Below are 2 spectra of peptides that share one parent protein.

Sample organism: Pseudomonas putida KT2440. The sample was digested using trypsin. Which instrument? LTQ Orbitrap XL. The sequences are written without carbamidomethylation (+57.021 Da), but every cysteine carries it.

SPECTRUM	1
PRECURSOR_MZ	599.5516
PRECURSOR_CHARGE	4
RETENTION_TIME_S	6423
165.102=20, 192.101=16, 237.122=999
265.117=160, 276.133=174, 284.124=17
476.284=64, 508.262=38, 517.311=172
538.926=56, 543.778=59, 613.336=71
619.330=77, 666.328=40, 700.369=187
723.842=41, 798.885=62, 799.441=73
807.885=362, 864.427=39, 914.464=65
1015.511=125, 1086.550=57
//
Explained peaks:
y4: 476.284
y5: 613.336
y6: 700.369
y7: 799.441
y8: 914.464
y9: 1015.511
y9²⁺: 508.262
y10: 1086.550
y10²⁺: 543.778
y13²⁺: 666.328
y14²⁺: 723.842
y16²⁺: 807.885
y16³⁺: 538.926
y17²⁺: 864.427
b2: 265.117
b15²⁺: 798.885
a2: 237.122
int. FQ: 276.133
int. PAD: 284.124
int. FQKL: 517.311
Likeliest peptide: TYFQKLPADGSTATDVSHSTIR [0.99]

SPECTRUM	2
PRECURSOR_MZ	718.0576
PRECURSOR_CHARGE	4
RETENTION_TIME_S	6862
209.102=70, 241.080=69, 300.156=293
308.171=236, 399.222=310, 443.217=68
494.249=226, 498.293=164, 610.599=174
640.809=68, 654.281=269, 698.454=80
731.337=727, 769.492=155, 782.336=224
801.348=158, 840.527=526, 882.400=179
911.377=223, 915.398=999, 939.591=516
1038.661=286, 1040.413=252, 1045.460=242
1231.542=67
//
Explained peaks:
y3: 443.217
y7: 882.400
y8: 1045.460
y9: 1231.542
y13²⁺: 801.348
y15²⁺: 915.398
y15³⁺: 610.599
b2: 209.102
b3: 308.171
b4: 494.249
b5: 654.281
b6: 782.336
b7: 911.377
b8: 1040.413
Likeliest peptide: HAVWCQEEPMNQGAWYSSQHHMR [0.99]

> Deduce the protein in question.
2-oxoglutarate dehydrogenase E1 component (sucA, Q88FA9).

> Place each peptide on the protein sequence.
TYFQKLPADGSTATDVSHSTIR (43-64), HAVWCQEEPMNQGAWYSSQHHMR (876-898).

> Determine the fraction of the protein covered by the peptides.
Covered: 45 of 943 residues = 5%.